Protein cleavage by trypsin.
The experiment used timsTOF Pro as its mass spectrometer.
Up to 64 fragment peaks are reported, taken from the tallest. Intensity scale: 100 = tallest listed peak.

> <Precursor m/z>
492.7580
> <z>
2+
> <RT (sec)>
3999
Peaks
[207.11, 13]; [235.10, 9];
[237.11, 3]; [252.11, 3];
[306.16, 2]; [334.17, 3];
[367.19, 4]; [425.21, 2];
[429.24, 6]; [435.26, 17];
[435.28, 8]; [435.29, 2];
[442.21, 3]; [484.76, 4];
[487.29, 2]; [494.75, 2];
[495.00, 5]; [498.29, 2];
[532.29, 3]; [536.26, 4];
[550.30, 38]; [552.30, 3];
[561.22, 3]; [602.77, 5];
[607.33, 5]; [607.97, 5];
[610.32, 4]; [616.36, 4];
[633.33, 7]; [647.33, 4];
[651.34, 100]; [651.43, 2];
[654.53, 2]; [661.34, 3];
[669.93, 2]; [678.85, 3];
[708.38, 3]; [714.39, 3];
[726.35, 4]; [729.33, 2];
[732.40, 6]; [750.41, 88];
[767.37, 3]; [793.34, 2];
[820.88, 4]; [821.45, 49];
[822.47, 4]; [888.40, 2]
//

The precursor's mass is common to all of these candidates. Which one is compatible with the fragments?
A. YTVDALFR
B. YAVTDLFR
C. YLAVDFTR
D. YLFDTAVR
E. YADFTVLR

Select B (YAVTDLFR).

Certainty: firm
Identified fragments: [(207.11, "a2"), (235.10, "b2"), (334.17, "b3"), (367.19, "y6-NH3^2"), (435.28, "y3"), (532.29, "y4-H2O"), (550.30, "y4"), (633.33, "y5-H2O"), (651.34, "y5"), (732.40, "y6-H2O"), (750.41, "y6"), (821.45, "y7")]